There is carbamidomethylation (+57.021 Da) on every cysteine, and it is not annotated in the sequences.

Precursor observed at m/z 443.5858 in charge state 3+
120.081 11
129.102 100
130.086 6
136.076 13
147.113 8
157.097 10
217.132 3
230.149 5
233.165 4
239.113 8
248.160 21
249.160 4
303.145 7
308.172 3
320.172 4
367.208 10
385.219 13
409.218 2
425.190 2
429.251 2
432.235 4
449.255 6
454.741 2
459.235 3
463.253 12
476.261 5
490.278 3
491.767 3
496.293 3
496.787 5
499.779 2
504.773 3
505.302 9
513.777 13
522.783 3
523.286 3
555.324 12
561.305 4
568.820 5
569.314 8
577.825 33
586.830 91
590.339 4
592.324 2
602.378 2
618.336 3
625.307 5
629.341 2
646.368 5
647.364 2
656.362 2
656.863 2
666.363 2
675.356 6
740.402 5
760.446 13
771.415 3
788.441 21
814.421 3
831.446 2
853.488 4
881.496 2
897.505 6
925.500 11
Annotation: 147.113 is y(1) +K | 248.160 is y(2) +T | 385.219 is y(3) +H | 555.324 is y(5) +GI | 740.402 is y(7) +GQ | 853.488 is y(8) +I | 505.302 is y(9)^2 +R | 586.830 is y(10)^2 +Y | 157.097 is b(1) +[Carbamyl]-I | 476.261 is b(3) +YR | 646.368 is b(5) +IG | 831.446 is b(7) +QG | 130.086 is y(1)-NH3 | 230.149 is y(2)-H2O | 367.208 is y(3)-H2O | 666.363 is y(6)-NH3 | 496.293 is y(9)-H2O^2 | 496.787 is y(9)-NH3^2 | 577.825 is y(10)-H2O^2 | 459.235 is b(3)-NH3 | 629.341 is b(5)-NH3 | 814.421 is b(7)-NH3 | 129.102 is a(1) | 239.113 is int. HT | 308.172 is int. GIH | 320.172 is int. YR | 409.218 is int. GIHT | 490.278 is int. YRIG | 136.076 is imm(Y)
Peptide call: [Carbamyl]-IYRIGQGIHTK (prob. 90%)
Formula: C59H97N19O16; Intensity explained: 68%; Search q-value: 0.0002; Source protein: 60S ribosomal protein L3 (LOC113506956, A0A7E5WYP5); Protein positions: 284-294; Taxon: Trichoplusia ni; Neutral mass: 1327.736 Da

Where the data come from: The sample was taken from Trichoplusia ni. Human UBR4/KCMF1/CALM1 E4 ubiquitin ligase complexes (wild type and deletions of the KCMF1 ZZ-DZB domain, the UBR4 BS2 domain or the UBR4 UBL domain) were purified from insect cells. LC-MS identified insect proteins that copurify with the complexes, looking for proteins lost on domain deletion. Digests with three proteases were used to map the native N-termini of the copurified proteins. Each run is a combined search result covering several complex variants. The protease used was trypsin. The peptide ions were fragmented by HCD; the mass spectrometer was Orbitrap Exploris 480.